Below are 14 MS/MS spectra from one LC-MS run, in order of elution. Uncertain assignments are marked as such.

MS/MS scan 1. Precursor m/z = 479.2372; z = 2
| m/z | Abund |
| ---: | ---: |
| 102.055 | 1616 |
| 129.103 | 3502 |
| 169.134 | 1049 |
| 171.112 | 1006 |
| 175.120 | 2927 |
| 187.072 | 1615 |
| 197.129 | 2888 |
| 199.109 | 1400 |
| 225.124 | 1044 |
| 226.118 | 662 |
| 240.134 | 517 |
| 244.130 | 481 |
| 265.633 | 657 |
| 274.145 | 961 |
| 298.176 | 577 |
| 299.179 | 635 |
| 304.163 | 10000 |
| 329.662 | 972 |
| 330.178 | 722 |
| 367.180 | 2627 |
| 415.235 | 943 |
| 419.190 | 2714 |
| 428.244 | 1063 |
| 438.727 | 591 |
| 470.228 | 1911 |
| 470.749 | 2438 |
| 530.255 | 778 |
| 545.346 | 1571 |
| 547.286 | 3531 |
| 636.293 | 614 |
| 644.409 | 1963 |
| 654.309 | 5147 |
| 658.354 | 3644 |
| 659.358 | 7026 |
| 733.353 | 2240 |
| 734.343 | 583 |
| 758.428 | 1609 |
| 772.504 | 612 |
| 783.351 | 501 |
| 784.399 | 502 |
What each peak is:
102.055 imm(E)
171.112 internal LG
175.120 y1
187.072 internal GE
197.129 a2
225.124 b2
244.130 internal KD
265.633 y4-NH3^2
274.145 y4^2
304.163 y2
329.662 y5-H2O^2
367.180 y6^2
419.190 y3
470.228 p-H2O^2
530.255 y4-NH3
547.286 y4
636.293 b6-H2O
654.309 b6
733.353 y6
783.351 b7
Assignment: (pyro)-ELGEKDER (likely, 70%)

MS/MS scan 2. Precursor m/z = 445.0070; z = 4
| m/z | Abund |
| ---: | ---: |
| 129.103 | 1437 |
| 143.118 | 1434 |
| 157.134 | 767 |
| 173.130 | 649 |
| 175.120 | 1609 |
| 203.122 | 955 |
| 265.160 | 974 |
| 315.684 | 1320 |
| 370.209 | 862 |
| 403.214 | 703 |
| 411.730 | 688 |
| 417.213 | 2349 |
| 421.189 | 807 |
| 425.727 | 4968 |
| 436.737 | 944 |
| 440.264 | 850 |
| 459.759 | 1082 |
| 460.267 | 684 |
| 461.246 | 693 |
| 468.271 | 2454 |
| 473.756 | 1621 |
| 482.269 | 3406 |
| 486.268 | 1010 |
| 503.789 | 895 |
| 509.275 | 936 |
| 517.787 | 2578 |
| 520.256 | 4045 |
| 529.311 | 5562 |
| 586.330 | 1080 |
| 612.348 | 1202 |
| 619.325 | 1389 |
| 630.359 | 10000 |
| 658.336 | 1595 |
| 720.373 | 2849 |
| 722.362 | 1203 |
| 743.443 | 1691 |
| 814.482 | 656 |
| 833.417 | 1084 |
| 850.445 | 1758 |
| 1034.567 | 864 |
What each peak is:
175.120 y1
203.122 b5^3
265.160 y5^2
315.684 y6^2
417.213 b7-NH3^2
425.727 b7^2
440.264 y4-H2O
473.756 b8-NH3^2
482.269 b8^2
509.275 b9-NH3^2
517.787 b9^2
529.311 y5
612.348 y6-H2O
630.359 y6
743.443 y7
814.482 y8
833.417 b7-NH3
850.445 b7
1034.567 b9
Assignment: KILHDDQLAITAT(-h2o)TVR (long shot, 20%); or KILHDDQLAITATT(-h2o)VR (long shot, 20%)
The peaks do not settle the modification site.

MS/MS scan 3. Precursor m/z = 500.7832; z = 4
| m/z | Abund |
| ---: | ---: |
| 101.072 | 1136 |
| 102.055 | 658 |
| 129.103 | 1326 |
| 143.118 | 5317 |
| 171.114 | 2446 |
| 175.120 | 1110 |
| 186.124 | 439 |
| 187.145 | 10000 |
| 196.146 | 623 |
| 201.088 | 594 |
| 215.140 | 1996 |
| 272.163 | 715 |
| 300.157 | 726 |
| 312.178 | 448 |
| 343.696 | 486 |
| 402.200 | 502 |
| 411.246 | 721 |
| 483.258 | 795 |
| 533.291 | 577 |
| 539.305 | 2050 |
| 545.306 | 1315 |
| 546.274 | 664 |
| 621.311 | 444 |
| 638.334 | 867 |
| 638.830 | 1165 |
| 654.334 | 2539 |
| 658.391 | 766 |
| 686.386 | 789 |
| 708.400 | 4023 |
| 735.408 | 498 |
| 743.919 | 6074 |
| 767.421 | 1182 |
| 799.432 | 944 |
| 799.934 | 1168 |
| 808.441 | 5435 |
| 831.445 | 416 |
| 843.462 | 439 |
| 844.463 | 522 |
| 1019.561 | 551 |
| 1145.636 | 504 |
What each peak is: -
Assignment: unknown

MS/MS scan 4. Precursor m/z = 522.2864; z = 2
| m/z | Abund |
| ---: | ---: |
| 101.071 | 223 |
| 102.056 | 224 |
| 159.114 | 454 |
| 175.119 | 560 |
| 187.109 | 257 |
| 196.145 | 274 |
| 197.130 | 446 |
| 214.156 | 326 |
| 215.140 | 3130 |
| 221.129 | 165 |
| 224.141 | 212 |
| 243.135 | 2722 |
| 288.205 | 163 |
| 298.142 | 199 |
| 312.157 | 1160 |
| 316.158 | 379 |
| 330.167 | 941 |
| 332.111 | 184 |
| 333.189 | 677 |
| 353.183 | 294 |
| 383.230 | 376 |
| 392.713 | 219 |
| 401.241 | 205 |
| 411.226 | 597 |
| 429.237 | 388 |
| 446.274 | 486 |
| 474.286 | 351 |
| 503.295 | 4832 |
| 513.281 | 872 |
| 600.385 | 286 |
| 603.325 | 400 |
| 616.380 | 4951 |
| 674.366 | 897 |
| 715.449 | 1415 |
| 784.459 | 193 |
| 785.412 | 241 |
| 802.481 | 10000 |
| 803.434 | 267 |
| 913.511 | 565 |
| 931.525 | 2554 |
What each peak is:
101.071 a1
102.056 imm(E)
175.119 y1
214.156 a2
224.141 b2-H2O
288.205 y2
353.183 b3-NH3
392.713 y6-H2O^2
474.286 y3
513.281 p-H2O^2
603.325 y4
674.366 y5
Assignment: QLQAEWIR (very likely, 90%)
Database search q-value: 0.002

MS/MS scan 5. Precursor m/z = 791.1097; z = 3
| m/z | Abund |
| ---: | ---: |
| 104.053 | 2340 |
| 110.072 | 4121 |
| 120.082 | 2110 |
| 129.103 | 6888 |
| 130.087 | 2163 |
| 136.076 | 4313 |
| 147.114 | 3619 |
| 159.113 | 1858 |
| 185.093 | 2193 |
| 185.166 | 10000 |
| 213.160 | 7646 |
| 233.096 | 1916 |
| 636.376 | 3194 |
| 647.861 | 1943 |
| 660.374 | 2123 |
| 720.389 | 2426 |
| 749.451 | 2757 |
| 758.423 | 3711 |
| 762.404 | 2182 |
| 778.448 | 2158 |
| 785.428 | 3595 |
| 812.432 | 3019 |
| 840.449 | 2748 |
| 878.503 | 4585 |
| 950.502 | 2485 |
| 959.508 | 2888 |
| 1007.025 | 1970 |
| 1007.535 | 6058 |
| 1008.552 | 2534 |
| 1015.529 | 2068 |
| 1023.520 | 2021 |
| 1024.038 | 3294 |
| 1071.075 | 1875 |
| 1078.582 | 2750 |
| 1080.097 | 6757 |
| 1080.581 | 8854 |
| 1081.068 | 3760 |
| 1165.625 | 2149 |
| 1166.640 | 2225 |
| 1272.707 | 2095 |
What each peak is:
110.072 imm(H)
129.103 y1-H2O
130.087 y1-NH3
136.076 imm(Y)
147.114 y1
185.166 a2
213.160 b2
636.376 y5
720.389 y18^3
749.451 y6
785.428 p-NH3^3
878.503 y7
950.502 y16-NH3^2
1007.025 b17^2
1007.535 y8
1023.520 y17^2
1071.075 y18-H2O^2
1078.582 y9
1165.625 y10
Assignment: VLLENKDKH(ox)LSAEEIYNLVK (long shot, 35%)

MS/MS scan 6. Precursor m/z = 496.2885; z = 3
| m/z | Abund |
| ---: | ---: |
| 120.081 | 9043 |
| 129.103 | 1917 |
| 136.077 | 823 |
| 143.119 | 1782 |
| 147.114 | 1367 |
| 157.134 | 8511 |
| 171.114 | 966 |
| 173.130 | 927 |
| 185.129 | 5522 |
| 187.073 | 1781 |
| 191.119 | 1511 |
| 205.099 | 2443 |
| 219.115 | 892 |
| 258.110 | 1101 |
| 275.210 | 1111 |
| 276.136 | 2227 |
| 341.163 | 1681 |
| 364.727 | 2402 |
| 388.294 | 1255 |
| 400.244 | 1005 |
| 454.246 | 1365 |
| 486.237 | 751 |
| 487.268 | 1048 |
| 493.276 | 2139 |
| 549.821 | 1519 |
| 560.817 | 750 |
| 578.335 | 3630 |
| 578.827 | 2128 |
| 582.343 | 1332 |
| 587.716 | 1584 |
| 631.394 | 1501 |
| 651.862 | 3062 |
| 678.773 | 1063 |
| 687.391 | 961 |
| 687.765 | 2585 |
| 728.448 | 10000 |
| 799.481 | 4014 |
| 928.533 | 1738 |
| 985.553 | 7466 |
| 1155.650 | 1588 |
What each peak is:
120.081 imm(F)
129.103 y1-H2O
143.119 internal GL-CO
147.114 y1
157.134 a2
171.114 internal GL
185.129 b2
187.073 internal GE
191.119 internal AF-CO
205.099 internal FG
219.115 internal AF
258.110 internal GEA
275.210 y2
276.136 internal AFG
341.163 internal PGW
364.727 y6^2
388.294 y3
400.244 y7^2
454.246 internal PGWL
493.276 y9^2
549.821 y10^2
578.335 y11^2
582.343 internal PGWLK
631.394 y5
651.862 y12^2
687.391 y13^2
728.448 y6
799.481 y7
928.533 y8
985.553 y9
1155.650 y11
Assignment: LAFGLGEAPGWLKK (near certain, 99%)
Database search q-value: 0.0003

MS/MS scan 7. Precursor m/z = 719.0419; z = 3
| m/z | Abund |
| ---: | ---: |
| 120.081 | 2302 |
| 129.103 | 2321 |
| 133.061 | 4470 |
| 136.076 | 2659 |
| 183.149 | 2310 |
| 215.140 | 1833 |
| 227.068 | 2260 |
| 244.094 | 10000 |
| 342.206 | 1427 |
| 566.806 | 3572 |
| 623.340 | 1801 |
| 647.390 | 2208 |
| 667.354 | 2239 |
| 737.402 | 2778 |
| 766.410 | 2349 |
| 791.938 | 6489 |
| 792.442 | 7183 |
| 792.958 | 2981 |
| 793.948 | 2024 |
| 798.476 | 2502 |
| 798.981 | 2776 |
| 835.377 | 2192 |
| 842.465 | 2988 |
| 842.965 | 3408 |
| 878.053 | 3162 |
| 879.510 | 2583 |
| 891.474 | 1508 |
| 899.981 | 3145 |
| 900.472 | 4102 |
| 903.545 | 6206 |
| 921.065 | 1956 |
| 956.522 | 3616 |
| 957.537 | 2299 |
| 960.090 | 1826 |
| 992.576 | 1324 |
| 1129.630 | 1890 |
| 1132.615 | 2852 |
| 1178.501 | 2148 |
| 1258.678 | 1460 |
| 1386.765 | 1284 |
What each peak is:
129.103 y1-H2O
136.076 imm(Y)
227.068 b2-NH3
244.094 b2
342.206 internal IVE
766.410 y6
791.938 y13^2
792.442 y13^2+i
842.465 y14^2
842.965 y14^2+i
879.510 y7
891.474 y15-NH3^2
899.981 y15^2
956.522 y16^2
992.576 y8
1129.630 y9
1258.678 y10
1386.765 y11
Assignment: DQIDTPVQEHLIVELYS(fo)K (long shot, 35%)

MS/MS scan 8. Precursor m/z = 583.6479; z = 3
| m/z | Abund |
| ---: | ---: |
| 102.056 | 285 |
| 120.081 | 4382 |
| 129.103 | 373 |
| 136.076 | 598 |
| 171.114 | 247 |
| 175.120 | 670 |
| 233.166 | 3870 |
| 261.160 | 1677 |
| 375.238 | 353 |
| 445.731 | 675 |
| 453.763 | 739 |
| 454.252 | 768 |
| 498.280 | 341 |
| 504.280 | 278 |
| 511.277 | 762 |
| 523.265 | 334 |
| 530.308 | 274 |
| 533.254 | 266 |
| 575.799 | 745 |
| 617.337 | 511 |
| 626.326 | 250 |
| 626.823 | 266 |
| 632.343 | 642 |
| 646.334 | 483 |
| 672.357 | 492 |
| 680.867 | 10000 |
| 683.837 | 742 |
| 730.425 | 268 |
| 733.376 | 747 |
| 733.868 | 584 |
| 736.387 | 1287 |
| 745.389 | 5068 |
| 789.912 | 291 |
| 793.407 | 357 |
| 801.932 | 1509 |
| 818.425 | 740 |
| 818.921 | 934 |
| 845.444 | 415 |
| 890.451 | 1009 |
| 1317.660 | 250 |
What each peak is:
171.114 b2
175.120 y1
530.308 y4
617.337 y5
626.326 y11^2
626.823 y11^2+i
683.837 y12^2
730.425 y6
733.376 y13^2
789.912 y14^2
818.425 y15^2
818.921 y15^2+i
845.444 y7
Assignment: LGLVDADVVDLSNLQR with a sodium ion in place of a proton (+21.982 Da); the site is not settled (toss-up, 40%)

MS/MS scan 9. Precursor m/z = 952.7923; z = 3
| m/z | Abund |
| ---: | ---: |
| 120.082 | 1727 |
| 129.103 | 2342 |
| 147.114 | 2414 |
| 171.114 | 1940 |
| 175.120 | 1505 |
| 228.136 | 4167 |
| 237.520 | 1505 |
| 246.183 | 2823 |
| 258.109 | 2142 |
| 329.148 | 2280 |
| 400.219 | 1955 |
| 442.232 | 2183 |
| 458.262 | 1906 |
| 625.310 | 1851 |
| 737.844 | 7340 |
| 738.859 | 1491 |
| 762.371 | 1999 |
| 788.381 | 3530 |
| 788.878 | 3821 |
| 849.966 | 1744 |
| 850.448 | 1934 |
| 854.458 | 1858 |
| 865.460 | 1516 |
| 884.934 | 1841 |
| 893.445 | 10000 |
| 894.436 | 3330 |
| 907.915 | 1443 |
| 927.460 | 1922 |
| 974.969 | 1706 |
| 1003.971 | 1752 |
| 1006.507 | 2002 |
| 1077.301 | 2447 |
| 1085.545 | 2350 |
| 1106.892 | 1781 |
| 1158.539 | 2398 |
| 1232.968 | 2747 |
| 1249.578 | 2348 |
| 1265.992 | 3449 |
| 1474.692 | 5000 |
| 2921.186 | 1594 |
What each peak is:
171.114 b2
175.120 y1
228.136 b3
258.109 internal GAE
329.148 internal AGAE
625.310 y4
737.844 y11^2
762.371 y5
788.381 y12^2
788.878 y12^2+i
884.934 y14-NH3^2
893.445 y14^2
974.969 y15^2
1006.507 y7
1158.539 y18^2
1249.578 y9
1474.692 y11
Assignment: VAGAEIM(ox)YGYPITPQNEIMHYWTR (near certain, 99%)
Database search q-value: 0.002

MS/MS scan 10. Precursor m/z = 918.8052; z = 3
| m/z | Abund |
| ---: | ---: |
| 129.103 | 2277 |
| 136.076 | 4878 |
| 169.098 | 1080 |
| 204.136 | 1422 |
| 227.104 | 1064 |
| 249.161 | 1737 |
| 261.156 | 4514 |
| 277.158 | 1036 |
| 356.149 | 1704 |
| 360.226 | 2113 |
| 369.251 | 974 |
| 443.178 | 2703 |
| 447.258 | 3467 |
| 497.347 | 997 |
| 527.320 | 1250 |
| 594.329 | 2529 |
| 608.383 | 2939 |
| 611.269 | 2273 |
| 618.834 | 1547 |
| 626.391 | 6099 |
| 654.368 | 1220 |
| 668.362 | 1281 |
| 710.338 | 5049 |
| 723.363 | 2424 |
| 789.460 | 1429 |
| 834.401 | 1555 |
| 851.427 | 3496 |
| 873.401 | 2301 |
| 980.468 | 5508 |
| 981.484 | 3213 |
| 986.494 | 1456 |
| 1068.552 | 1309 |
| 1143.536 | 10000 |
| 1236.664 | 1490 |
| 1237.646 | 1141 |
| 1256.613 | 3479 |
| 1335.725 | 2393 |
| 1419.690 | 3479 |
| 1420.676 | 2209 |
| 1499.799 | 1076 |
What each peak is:
129.103 y1-H2O
136.076 imm(Y)
204.136 y2
261.156 y3
356.149 internal PEE
369.251 internal GVLV
443.178 internal PEES
527.320 b5
608.383 b6-H2O
611.269 internal PEESPA
618.834 b12^2
626.391 b6
1068.552 b10
1236.664 b12
Assignment: EKGVLVPEESPALYLYE(me)QEFSAGGK (long shot, 20%); or EKGVLVPEESPALYLYEQE(me)FSAGGK (long shot, 20%)
The peaks do not settle the modification site.

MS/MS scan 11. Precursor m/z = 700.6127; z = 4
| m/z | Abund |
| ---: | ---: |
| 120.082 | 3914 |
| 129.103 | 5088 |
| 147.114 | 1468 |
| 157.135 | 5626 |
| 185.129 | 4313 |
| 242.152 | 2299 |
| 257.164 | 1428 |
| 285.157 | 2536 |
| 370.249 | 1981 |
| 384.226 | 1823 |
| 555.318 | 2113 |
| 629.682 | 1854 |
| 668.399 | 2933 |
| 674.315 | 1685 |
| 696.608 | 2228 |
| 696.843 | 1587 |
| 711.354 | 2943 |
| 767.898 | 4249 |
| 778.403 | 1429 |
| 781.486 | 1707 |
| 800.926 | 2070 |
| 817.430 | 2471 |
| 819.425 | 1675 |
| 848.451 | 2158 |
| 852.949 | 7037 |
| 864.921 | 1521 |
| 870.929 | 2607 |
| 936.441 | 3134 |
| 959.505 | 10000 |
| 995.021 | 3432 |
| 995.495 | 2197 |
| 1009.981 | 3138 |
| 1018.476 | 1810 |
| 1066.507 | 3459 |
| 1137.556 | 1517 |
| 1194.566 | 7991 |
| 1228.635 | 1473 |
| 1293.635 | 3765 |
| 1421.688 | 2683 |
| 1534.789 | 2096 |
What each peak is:
120.082 imm(F)
129.103 y1-H2O
147.114 y1
555.318 b5
668.399 b6
711.354 y18^3
781.486 b7
870.929 y15^2
936.441 y16^2
1009.981 y17^2
1018.476 b18-NH3^2
1066.507 y18^2
1228.635 b11-NH3
Assignment: KSEPIIIFMADKTEPGAWNLPLYK + a calcium ion in place of two protons (+37.947 Da) (site open) (toss-up, 40%)

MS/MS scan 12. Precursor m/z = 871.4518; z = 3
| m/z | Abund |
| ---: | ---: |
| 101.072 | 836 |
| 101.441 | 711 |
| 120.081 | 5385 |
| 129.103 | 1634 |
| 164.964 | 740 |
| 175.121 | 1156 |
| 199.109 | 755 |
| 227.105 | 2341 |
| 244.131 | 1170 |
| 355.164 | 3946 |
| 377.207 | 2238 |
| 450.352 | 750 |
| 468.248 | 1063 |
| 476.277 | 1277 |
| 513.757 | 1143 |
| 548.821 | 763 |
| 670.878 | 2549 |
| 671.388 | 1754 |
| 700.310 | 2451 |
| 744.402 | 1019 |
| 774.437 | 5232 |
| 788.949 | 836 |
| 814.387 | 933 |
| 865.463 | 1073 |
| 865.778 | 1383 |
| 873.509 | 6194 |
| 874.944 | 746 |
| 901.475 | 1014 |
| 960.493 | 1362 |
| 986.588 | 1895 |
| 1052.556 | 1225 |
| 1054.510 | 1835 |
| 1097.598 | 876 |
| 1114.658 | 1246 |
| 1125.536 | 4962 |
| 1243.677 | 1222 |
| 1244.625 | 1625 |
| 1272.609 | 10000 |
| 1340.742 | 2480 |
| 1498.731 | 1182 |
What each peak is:
101.072 imm(Q)
120.081 imm(F)
129.103 y1-H2O
199.109 internal PT
227.105 internal PE
355.164 internal PEQ
377.207 y3
468.248 internal PEQI
476.277 y4
548.821 y10-H2O^2
670.878 y12^2
700.310 b6
744.402 y13^2
774.437 y7
865.463 p-H2O^3
865.778 p-NH3^3
873.509 y8
986.588 y9
1054.510 b10
1114.658 y10
1125.536 b11
1243.677 y11
1272.609 b12
1340.742 y12
1498.731 b14
Assignment: DATQFHPTGVAFPEQIVGQLVTEK (very likely, 90%)
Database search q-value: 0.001

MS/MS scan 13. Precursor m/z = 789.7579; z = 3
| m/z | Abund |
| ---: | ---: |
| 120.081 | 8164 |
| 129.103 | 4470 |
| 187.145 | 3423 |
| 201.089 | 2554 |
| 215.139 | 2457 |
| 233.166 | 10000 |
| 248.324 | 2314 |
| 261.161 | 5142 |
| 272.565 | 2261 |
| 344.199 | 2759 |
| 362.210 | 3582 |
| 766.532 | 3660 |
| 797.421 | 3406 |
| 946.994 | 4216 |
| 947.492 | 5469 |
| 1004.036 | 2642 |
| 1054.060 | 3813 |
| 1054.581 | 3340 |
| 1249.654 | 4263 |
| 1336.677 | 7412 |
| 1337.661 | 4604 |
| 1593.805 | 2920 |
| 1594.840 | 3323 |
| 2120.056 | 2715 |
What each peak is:
120.081 imm(F)
129.103 y1-H2O
187.145 internal LT-CO
201.089 internal AE
215.139 internal LT
233.166 a2
261.161 b2
344.199 b3-H2O
362.210 b3
797.421 y15^2
946.994 y18^2
947.492 y18^2+i
1054.060 y20^2
1249.654 y11
1336.677 y12
1593.805 y15
Assignment: FLTLAEVTGVSGQEGD(me)FEVKVK (long shot, 20%); or FLTLAEVTGVSGQE(me)GDFEVKVK (long shot, 5%); or FLTLAEVTGVSGQEGDFE(me)VKVK (long shot, 5%)
The peaks do not settle the modification site.

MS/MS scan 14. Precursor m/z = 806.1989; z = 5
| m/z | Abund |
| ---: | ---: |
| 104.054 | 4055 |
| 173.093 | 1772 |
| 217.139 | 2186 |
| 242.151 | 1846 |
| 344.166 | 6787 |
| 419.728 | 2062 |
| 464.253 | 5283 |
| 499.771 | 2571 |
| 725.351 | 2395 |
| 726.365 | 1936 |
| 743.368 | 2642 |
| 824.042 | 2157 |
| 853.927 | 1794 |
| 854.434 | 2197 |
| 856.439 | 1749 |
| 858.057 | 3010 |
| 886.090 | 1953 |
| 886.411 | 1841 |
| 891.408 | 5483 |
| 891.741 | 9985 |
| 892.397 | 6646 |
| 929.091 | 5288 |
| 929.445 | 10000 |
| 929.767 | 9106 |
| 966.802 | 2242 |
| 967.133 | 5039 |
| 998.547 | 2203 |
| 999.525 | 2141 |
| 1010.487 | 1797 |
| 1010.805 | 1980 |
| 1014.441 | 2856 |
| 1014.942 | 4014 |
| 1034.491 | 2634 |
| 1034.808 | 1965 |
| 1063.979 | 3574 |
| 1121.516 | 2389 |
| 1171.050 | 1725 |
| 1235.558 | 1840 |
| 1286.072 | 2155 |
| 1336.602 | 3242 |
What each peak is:
104.054 imm(M)
344.166 y3
725.351 b8-H2O
743.368 b8
824.042 y23^3
856.439 b9
891.408 y25^3
891.741 y25^3+i
929.091 y26^3
966.802 y27^3
967.133 y27^3+i
1010.487 y28^3
1014.441 y19^2
1014.942 y19^2+i
1063.979 y20^2
1171.050 y22^2
1235.558 y23^2
1286.072 y24^2
1336.602 y25^2
Assignment: SALQNAASIAAMILTTETLVAEKPEKEKDTGMGGGM(ox)PPM with a sodium ion in place of a proton (+21.982 Da) (unlocalised) (long shot, 20%); or SALQNAASIAAMILTTETLVAEKPEKEKDTGM(ox)GGGMPPM plus a sodium ion in place of a proton (+21.982 Da), site not determined (long shot, 15%)
The peaks do not settle the modification site.

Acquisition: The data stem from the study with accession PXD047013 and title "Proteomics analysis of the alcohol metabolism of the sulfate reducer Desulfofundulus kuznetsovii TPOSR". This one is from Desulfofundulus sp. TPOSR. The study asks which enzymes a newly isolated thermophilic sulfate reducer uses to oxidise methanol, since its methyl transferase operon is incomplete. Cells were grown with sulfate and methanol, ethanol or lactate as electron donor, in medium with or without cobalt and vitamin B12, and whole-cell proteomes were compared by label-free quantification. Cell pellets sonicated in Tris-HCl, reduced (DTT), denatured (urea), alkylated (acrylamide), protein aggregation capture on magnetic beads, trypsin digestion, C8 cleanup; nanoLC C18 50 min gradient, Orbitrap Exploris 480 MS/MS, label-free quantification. Sample details: strain: TPOSR (DSM 110707); genome: GCF_011393055.1; material: cells; treatment: lactate (20 mM) as electron donor; time: mid-exponential phase. Proteolysis: trypsin. Instrument: Orbitrap Exploris 480 (fragmentation by HCD).